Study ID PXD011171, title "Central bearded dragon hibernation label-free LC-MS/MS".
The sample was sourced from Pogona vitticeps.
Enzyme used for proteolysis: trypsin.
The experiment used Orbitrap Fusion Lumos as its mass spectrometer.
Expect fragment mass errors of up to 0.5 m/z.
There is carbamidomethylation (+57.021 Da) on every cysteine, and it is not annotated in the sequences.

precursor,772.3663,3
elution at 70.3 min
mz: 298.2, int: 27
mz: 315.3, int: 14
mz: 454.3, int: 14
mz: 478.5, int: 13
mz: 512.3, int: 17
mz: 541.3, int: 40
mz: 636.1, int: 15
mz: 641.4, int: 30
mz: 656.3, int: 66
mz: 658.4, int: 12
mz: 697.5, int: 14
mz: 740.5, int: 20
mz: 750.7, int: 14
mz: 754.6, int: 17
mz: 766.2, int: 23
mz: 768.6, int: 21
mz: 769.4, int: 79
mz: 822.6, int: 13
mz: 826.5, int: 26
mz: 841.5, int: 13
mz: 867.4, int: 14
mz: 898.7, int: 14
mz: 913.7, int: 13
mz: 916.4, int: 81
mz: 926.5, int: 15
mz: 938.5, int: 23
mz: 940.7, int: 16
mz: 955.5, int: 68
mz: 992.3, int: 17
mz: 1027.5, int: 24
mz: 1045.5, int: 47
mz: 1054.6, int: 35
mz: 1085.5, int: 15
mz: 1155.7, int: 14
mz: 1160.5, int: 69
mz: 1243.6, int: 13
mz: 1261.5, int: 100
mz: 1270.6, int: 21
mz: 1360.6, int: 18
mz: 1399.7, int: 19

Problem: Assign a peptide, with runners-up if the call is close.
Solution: WKPATLEEVTDEFLDSCFK, probability 0.99

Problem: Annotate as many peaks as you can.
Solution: y10 at 1261.5, y7 at 916.4, y6 at 769.4, y9 at 1160.5, b8 at 955.5, y5 at 656.3, y8 at 1045.5, y4 at 541.3, b9 at 1054.6, b2-NH3 at 298.2, b7 at 826.5, y8-H2O at 1027.5, b8-NH3 at 938.5, b11 at 1270.6, b12 at 1399.7, y11 at 1360.6, b18++ at 1085.5, b11++ at 636.1, b6 at 697.5, b2 at 315.3, y3 at 454.3, b10 at 1155.7, b8++ at 478.5

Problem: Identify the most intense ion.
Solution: Assignment for m/z 1261.5: y10, i.e. the last 10 residues (TDEFLDSCFK), charge 1+.